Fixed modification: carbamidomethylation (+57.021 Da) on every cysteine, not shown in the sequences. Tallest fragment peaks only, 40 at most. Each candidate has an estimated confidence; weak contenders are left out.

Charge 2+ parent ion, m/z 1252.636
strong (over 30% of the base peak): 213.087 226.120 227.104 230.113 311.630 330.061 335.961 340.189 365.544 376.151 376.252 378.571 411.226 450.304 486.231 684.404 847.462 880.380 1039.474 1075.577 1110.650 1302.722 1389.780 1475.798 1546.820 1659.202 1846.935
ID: ATGATQQDANASSLLDIYSFWLK[+4.0251]
Probability correct: 0.90
Also possible: none
Elemental formula: C112H166[2H]4N28O37
Theoretical neutral mass: 2503.2533 Da
Share of listed intensity explained: 37%
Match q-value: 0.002
Taxon: Homo sapiens
Stretches of unproven order: A1-G3, A4-Q7, D8-N10, S12-L15, D16-I17, S19-F20, W21-K23
Peak annotations: 230.113 = b3, 450.304 = y3, 684.404 = y5, 847.462 = y6, 1075.577 = y8, 1475.798 = y12, 1546.820 = y13, 1846.935 = y16

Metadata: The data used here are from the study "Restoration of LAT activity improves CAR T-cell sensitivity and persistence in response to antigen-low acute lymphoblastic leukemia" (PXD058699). Species of origin: Homo sapiens. The study asks why CD22BBz CAR T-cells respond poorly to antigen-low leukemia, using SILAC phosphoproteomics. CD22BBz CAR Jurkat cells were co-incubated for 15 minutes with NALM6 cells expressing wild-type or low CD22. Heavy and light CAR-Jurkat cells were mixed per replicate, with label-flip in two of four replicates. For digestion, trypsin was used. Source instrument: Q Exactive HF-X. Peaks come from MaxQuant's processed lists, in which most multiply charged fragments are given as 1+.